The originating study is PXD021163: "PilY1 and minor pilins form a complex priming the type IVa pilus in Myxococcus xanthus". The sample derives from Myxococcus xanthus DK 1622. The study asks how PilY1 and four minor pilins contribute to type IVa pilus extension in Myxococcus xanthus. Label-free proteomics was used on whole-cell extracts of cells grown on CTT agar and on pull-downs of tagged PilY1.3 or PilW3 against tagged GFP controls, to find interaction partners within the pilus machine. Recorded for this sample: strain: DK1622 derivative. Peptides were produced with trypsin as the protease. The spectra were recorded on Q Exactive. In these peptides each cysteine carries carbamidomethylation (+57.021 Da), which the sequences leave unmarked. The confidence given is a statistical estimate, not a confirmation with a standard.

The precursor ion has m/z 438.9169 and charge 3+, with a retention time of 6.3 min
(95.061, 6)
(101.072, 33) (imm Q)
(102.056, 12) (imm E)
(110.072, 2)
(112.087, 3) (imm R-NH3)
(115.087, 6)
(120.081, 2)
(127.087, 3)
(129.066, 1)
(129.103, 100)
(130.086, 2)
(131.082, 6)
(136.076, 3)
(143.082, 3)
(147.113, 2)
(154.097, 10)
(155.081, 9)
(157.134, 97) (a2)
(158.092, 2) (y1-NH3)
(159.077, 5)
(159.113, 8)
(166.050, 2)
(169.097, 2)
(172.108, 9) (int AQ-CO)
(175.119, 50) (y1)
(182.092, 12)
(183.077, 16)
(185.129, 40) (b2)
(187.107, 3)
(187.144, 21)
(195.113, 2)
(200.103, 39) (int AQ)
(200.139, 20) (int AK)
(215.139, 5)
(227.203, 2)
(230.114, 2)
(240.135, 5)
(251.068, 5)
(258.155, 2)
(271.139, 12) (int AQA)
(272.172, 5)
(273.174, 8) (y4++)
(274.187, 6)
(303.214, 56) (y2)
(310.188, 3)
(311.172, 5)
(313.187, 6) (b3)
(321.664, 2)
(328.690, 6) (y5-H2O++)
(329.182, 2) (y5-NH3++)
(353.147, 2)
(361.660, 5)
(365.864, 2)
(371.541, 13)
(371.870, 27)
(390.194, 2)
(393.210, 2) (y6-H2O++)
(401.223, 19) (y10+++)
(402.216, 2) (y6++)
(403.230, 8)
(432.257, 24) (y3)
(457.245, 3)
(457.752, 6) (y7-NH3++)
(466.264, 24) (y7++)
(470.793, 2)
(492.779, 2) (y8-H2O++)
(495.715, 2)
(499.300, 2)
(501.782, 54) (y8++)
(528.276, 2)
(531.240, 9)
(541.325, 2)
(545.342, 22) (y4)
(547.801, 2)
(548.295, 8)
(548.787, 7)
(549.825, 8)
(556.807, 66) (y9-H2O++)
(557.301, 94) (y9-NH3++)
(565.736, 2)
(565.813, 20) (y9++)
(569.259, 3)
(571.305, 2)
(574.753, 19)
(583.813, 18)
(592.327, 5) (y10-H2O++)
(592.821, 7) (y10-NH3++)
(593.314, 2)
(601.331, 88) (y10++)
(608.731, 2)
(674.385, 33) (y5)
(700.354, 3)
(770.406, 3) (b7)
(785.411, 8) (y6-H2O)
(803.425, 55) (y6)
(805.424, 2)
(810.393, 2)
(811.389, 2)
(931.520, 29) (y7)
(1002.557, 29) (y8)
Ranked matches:
  LAQAKEELEKR | very strong
Mods: none | Molecular formula: C56H99N17O19 | Share of listed intensity explained: 70% | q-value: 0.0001 | Organism: Myxococcus xanthus | Measured neutral mass: 1313.729 Da